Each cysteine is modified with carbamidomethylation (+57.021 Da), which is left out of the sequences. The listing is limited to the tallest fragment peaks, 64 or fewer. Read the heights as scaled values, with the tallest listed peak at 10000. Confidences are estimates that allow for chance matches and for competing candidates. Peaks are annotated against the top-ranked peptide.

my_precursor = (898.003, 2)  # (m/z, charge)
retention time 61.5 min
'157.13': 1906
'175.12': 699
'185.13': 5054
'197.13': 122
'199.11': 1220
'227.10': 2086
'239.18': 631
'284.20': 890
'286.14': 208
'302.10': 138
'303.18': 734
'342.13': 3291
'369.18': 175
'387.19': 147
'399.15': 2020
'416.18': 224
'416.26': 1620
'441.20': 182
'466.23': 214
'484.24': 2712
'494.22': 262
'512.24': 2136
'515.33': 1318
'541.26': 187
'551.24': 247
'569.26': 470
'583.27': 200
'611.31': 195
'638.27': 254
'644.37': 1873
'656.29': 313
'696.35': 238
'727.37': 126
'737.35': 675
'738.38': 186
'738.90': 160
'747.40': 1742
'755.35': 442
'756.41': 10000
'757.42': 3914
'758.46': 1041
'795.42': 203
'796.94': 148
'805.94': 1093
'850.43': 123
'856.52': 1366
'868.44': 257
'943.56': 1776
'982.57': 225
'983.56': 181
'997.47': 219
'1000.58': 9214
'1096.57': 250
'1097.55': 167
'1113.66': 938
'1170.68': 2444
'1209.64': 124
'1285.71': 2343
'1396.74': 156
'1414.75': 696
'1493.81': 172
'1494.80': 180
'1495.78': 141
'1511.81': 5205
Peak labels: [(756.41, "y14++"), (1000.58, "y9+"), (1511.81, "y14+"), (185.13, "b2+"), (342.13, "int. PED"), (1170.68, "y11+"), (1285.71, "y12+"), (512.24, "int. PEDGI"), (227.10, "int. PE"), (399.15, "int. PEDG"), (157.13, "a2+"), (644.37, "y5+"), (943.56, "y8+"), (747.40, "y14-H2O++"), (416.26, "y3+"), (856.52, "y7+"), (515.33, "y4+"), (199.11, "int. PE-CO"), (805.94, "y15++"), (1113.66, "y10+"), (284.20, "b3+"), (303.18, "y2+"), (175.12, "y1+"), (1414.75, "y13+"), (569.26, "int. PEDGIG"), (982.57, "y9-H2O+"), (286.14, "int. DGI"), (795.42, "b8+"), (441.20, "int. VPED"), (983.56, "y9-NH3+"), (1494.80, "y14-H2O+ 13C"), (1493.81, "y14-H2O+"), (1396.74, "y13-H2O+"), (796.94, "y15-H2O++"), (302.10, "int. EDG"), (197.13, "int. VP")]
Interpretation: ALVPEDGIGSVIEVLQR (0.99)
Elemental formula: C79H135N21O26
Theoretical neutral mass: 1793.9887 Da
Neutral mass: 1793.991 Da

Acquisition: The biological material was derived from Homo sapiens. For these spectra the fragmentation method was HCD.